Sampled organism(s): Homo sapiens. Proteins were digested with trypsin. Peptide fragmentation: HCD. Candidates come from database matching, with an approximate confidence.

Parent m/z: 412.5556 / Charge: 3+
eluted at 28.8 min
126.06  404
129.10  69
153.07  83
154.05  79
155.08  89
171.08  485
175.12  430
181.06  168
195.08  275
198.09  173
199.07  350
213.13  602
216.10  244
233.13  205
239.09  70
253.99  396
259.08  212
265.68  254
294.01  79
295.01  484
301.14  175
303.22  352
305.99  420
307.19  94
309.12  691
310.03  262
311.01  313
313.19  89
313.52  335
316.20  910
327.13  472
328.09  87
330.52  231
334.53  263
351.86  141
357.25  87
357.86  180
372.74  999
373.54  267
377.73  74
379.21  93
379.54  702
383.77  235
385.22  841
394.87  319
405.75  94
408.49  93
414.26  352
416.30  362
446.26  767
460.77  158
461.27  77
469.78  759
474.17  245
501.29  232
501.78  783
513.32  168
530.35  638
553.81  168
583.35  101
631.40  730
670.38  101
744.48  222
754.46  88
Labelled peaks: {"y6++": 372.74, "y5++": 316.20, "y8-NH3++": 501.78, "y7++": 446.26, "y5": 631.40, "y4": 530.35, "b3-H2O": 327.13, "y1": 175.12, "y3": 416.30, "y7-CH4SO++": 414.26, "y2": 303.22, "b2-H2O": 199.07, "y4++": 265.68, "b4-H2O": 474.17, "SQ internal": 216.10, "y8-H2O++": 501.29, "y6": 744.48, "SQ-H2O internal": 198.09, "y4-NH3": 513.32, "y9++": 553.81, "y5-H2O++": 307.19}
Ranked matches:
  ESQM[Oxidation]LTNLKR (prob. 99%)
Modified residues: oxidation on M4; Theoretical neutral mass: 1234.6340 Da; Share of listed intensity explained: 45%; Bond coverage: 8 of 9; From protein: Centromere protein U (CENPU, Q71F23); Taxon: Homo sapiens; Observed mass: 1234.645 Da; Order taken from the database: S2-Q3